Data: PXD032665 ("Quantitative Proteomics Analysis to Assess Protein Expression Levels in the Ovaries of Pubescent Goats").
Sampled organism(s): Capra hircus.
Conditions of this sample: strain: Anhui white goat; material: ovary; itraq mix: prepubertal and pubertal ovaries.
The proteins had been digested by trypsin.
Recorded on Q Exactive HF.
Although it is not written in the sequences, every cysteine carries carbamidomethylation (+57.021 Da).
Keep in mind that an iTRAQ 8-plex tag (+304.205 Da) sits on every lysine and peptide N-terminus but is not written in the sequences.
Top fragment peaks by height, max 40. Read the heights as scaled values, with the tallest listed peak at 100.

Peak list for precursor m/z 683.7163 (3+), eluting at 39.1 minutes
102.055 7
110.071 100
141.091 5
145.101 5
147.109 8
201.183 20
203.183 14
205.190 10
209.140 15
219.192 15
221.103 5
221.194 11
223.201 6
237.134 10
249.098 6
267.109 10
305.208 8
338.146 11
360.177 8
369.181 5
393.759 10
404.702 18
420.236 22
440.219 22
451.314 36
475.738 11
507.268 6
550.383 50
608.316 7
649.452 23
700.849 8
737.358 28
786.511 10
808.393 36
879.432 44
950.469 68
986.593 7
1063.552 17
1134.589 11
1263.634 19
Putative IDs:
- DSTEAAAIAEHVVK (99%)
Mods: only the fixed ones; Molecular formula: C75[13C]14H149N23[15N]2O29; Calculated mass: 2048.1363 Da; Intensity explained: 77%; Measured neutral mass: 2048.127 Da
Fragment assignments:
110.071 imm. H
950.469 b7
550.383 y2
879.432 b6
451.314 y1
808.393 b5
737.358 b4
649.452 y3
420.236 b1
1263.634 b10
1063.552 b8
209.140 internal-HV-CO
1134.589 b9
338.146 internal-AEH
393.759 y4²⁺
786.511 y4
267.109 internal-EH
237.134 internal-HV
700.849 b11²⁺
608.316 b3
986.593 y6
102.055 imm. E
249.098 internal-EH-H2O
507.268 b2